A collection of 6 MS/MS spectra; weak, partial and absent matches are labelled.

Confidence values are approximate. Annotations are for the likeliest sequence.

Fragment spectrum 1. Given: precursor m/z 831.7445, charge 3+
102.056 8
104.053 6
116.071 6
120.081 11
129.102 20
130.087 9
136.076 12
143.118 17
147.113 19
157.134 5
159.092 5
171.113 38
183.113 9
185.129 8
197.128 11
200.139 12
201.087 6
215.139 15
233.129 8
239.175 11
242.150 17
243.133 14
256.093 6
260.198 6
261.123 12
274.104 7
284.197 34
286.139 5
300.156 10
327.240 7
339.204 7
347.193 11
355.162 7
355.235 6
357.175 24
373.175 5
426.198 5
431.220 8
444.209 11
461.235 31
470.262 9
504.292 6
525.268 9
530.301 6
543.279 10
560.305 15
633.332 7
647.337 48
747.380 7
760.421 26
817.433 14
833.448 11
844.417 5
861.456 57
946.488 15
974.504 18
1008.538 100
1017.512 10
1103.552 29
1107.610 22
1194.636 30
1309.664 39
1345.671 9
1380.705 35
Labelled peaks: -
Interpretation: unassigned

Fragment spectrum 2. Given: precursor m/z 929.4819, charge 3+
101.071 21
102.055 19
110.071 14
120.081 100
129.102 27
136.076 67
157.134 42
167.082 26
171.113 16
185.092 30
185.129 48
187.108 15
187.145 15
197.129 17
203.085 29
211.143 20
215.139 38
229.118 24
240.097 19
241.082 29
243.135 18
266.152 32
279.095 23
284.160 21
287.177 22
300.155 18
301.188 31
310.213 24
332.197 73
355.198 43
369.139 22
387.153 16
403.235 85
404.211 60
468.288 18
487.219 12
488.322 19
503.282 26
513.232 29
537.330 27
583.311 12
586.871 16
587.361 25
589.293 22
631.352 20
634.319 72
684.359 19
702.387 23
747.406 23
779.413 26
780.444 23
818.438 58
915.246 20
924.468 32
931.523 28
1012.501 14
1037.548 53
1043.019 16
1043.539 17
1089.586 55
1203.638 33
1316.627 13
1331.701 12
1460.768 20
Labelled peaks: 101.071 imm. Q, 120.081 imm. F, 129.102 y1-H2O, 157.134 a2, 171.113 int(IG), 185.129 b2, 187.108 int(VS), 187.145 int(TL-CO), 197.129 int(PV), 215.139 int(TL), 229.118 int(LD), 266.152 int(PVS-H2O), 284.160 int(PVS), 300.155 int(ALD), 332.197 b3, 355.198 int(APVS), 403.235 b4, 404.211 y4, 503.282 y5, 513.232 int(PVSGGD), 631.352 b6, 634.319 y6, 684.359 b7-H2O, 702.387 b7, 747.406 y7, 818.438 y8, 931.523 y9, 1043.019 y22^2+, 1089.586 y11, 1203.638 y12, 1331.701 y13
Interpretation: ALFALDAPVSGGDIGAQNGTLAIMVGGE[Methyl]K (85%)

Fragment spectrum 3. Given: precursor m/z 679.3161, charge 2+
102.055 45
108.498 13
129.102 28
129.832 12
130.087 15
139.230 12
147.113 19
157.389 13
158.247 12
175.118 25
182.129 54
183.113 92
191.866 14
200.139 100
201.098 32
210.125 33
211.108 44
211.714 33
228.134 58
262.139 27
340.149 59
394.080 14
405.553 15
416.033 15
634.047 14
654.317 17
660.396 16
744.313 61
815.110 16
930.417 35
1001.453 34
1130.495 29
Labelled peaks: 102.055 imm. E, 129.102 y1-H2O, 130.087 y1-NH3, 147.113 y1, 200.139 a2, 210.125 b2-H2O, 211.108 b2-NH3, 228.134 b2, 262.139 y2, 340.149 b3-NH3, 744.313 y7, 930.417 y9, 1001.453 y10, 1130.495 y11
Interpretation: QVEASVAN[Ammonia-loss]NEADK (35%); else QVEASVANN[Ammonia-loss]EADK (35%)
The site of the modification is ambiguous.

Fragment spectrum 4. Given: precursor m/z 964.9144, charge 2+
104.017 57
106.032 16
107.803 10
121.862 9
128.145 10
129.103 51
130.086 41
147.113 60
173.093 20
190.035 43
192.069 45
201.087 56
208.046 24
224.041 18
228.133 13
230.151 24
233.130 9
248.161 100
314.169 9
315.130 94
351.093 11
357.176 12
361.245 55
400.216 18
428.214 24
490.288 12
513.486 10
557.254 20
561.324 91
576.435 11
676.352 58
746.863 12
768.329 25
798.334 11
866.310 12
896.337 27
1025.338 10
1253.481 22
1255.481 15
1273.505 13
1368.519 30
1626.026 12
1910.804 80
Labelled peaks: 129.103 y1-H2O, 130.086 y1-NH3, 147.113 y1, 173.093 a2, 201.087 b2, 228.133 int(NL), 230.151 y2-H2O, 248.161 y2, 314.169 int(AEL), 315.130 b3, 357.176 int(ENL), 361.245 y3, 400.216 a4, 428.214 b4, 490.288 y4, 557.254 b5, 561.324 y5, 676.352 y6, 896.337 b8, 1253.481 b11, 1273.505 y11, 1368.519 b12
Interpretation: AENLEVSDEEVDAELTK with a calcium ion in place of two protons (+37.947 Da) (unlocalised) (90%)

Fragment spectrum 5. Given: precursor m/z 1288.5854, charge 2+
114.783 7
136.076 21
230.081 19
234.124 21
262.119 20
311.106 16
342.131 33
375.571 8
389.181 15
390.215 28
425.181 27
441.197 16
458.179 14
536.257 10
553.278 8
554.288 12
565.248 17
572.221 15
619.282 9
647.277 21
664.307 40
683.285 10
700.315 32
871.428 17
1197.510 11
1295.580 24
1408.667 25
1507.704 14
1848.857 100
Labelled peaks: 136.076 imm. Y, 342.131 int(PED), 425.181 int(NFY), 441.197 int(PEDV), 572.221 int(NFYM[Oxidation]), 664.307 b6-CH4SO, 1295.580 y12, 1408.667 y13, 1507.704 y14, 1848.857 y17
Interpretation: GVNFYM[Oxidation]PEDVLVADDFSN[Deamidated]DANVK (35%); else GVNFYM[Oxidation]PEDVLVADDFSNDAN[Deamidated]VK (20%)
The site of the modification is ambiguous.

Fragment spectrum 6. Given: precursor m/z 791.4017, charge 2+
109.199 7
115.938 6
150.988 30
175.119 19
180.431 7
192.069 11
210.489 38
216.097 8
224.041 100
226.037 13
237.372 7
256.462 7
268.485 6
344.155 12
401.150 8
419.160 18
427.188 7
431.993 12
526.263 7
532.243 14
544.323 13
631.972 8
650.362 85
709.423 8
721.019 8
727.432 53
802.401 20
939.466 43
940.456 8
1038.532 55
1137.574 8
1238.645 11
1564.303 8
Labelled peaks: 175.119 y1, 216.097 b2, 344.155 b3, 427.188 b4-H2O, 526.263 b5-H2O, 544.323 y5, 802.401 y7, 939.466 y8, 1038.532 y9, 1238.645 y11
Interpretation: TNQTVVHE[Methyl]DNAAIR (55%); else TNQTVVHED[Methyl]NAAIR (35%)
The site of the modification is ambiguous.

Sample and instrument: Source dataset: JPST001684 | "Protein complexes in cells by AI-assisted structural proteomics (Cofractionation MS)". In terms of species, the sample is from Bacillus subtilis subsp. subtilis str. 168. B. subtilis 168 cells crosslinked in cell with DSSO or untreated, lysed, native size-exclusion co-fractionation, trypsin digestion, C18 cleanup; label-free LC-MS/MS on Q Exactive HF with Ultimate 3000, 90 min gradient; MaxQuant peak lists. The peptides come from proteins digested with trypsin.